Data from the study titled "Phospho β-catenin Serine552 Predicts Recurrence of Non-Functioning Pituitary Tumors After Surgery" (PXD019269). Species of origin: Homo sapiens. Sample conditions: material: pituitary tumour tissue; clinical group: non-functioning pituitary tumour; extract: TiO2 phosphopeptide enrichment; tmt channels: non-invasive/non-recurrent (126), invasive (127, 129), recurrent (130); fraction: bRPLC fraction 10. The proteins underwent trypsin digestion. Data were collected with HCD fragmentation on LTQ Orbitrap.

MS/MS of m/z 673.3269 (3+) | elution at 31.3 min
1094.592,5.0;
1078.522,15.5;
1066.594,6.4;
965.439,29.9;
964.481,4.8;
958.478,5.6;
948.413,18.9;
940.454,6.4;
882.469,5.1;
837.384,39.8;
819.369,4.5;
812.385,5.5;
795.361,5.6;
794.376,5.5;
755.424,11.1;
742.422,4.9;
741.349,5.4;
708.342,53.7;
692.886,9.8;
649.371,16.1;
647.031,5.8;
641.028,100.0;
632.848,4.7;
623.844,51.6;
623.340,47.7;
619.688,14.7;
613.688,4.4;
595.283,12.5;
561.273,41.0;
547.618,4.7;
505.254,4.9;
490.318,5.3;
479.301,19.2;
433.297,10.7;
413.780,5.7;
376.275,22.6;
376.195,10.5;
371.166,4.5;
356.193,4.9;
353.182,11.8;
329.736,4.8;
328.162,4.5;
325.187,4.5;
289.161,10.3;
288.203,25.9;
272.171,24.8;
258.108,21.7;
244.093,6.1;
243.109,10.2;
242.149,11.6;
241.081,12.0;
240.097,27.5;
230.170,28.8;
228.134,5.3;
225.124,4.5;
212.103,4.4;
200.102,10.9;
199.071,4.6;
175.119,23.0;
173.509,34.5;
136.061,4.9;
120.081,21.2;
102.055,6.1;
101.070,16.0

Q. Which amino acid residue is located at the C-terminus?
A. It is arginine (R).

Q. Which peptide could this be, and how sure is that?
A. EQINQQAQLQEFGQSNR
Estimated confidence: 99%

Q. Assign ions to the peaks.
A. 101.07 -> imm. Q, 102.06 -> a1, 120.08 -> imm. F, 175.12 -> y1, 240.10 -> b2-H2O, 241.08 -> b2-NH3, 258.11 -> b2, 289.16 -> y2, 328.16 -> int(QQA), 353.18 -> b3-H2O, 356.19 -> int(QIN), 371.17 -> int(NQQ), 376.20 -> y3, 561.27 -> y5, 595.28 -> b5-H2O, 708.34 -> y6, 741.35 -> b6, 794.38 -> b7-H2O, 795.36 -> b7-NH3, 812.39 -> b7, 819.37 -> y7-H2O, 837.38 -> y7, 940.45 -> b8, 948.41 -> y8-NH3, 965.44 -> y8, 1078.52 -> y9